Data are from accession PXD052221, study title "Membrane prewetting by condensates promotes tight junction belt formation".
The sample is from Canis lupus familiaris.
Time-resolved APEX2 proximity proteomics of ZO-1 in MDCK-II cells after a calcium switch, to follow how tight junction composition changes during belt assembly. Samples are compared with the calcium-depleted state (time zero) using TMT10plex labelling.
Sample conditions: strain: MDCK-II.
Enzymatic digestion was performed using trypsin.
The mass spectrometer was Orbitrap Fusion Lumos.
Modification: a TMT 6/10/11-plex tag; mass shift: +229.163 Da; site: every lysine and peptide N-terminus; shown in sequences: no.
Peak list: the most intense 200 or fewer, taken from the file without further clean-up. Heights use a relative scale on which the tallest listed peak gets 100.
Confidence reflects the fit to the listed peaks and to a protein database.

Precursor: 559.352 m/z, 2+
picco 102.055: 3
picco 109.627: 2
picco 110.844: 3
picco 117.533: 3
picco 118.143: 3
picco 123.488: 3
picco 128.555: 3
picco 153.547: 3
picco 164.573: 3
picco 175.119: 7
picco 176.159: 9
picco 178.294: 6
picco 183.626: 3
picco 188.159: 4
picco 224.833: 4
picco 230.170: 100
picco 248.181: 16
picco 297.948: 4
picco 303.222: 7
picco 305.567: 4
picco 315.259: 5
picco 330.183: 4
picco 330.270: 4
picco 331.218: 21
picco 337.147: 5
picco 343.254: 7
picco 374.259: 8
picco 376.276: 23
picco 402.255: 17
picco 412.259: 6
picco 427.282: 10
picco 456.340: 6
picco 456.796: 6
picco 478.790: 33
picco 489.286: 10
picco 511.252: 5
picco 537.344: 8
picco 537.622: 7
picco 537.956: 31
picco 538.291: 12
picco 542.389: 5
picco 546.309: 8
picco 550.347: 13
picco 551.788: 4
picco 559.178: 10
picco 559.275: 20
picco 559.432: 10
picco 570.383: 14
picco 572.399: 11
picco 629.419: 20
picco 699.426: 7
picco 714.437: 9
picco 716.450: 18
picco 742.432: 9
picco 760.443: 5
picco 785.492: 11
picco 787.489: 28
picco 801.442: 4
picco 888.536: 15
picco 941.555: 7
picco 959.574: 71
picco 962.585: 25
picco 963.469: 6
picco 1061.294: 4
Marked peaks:
y1: 376.276
y3: 572.399
y4: 629.419
y5: 716.450
y6: 787.489
b1: 331.218
b2: 402.255
b3: 489.286
b4: 546.309
b6: 742.432
y5-NH3: 699.426
a1: 303.222
a2: 374.259
a6: 714.437
precursor-H2O++: 550.347
tag ion: 230.170
ID: TASGPVK (0.95)
Mods: only the fixed ones; Bonds covered: 5 of 6; Species: Canis lupus; Order not shown by the fragments: P5-V6